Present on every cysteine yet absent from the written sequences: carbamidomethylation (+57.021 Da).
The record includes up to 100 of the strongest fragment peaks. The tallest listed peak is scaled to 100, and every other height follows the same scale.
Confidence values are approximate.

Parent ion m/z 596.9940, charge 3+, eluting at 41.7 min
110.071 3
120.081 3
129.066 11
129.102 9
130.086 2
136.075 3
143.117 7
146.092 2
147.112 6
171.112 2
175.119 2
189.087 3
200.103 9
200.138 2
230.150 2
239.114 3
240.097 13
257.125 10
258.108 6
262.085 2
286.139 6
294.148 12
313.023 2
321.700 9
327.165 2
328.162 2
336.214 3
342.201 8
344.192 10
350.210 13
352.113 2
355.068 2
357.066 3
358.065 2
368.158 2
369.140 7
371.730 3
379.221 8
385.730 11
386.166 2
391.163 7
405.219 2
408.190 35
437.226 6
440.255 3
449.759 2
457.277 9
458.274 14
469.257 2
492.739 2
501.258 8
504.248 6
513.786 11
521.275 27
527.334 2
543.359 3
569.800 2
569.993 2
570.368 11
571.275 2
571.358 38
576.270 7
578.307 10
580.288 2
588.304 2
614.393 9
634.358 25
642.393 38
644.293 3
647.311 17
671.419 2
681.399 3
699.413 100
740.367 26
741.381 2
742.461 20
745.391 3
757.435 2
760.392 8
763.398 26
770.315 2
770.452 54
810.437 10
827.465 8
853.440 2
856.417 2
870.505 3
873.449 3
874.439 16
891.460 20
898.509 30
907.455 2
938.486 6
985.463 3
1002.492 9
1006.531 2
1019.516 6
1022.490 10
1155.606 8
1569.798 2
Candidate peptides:
1. RVTTLAGAQQELLNM(ox)K (99%)
Mods: oxidation on M15; Elemental formula: C75H133N23O25S; Precursor error: +2.1 ppm; Matched intensity: 76%; Bonds covered: 12 of 15; From protein: Coiled-coil domain-containing protein 107 (CCDC107, Q8WV48); Location: 137-152; Stretches of unproven order: R1-T4
Fragment matches: 120.081 -> b2-NH3++, 129.066 -> int AG, 129.102 -> y1-H2O, 130.086 -> y1-NH3, 147.112 -> y1, 200.103 -> int AQ, 230.150 -> y2-CH4SO, 240.097 -> int QE-H2O, 257.125 -> int QQ, 258.108 -> int QE, 262.085 -> int NM(ox), 294.148 -> y2, 321.700 -> b6++, 328.162 -> int AQQ, 344.192 -> y3-CH4SO, 350.210 -> b7++, 368.158 -> int QQE-H2O, 385.730 -> b8++, 386.166 -> int QQE, 391.163 -> y3-NH3, 408.190 -> y3, 437.226 -> y7-H2O++, 449.759 -> b9++, 457.277 -> y4-CH4SO, 458.274 -> b4, 501.258 -> y8-H2O++, 504.248 -> y4-NH3, 513.786 -> b10++, 521.275 -> y4, 543.359 -> a5, 569.800 -> b11-NH3++, 571.358 -> b5, 578.307 -> b11++, 614.393 -> a6, 634.358 -> y5, 642.393 -> b6, 671.419 -> a7, 681.399 -> b7-H2O, 699.413 -> b7, 742.461 -> a8, 745.391 -> y6-H2O, 763.398 -> y6, 770.452 -> b8, 827.465 -> y7-CH4SO, 873.449 -> y7-H2O, 874.439 -> y7-NH3, 891.460 -> y7, 898.509 -> b9, 1002.492 -> y8-NH3, 1019.516 -> y8, 1155.606 -> b11

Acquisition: The sample was sourced from Homo sapiens. Fragmentation type: HCD.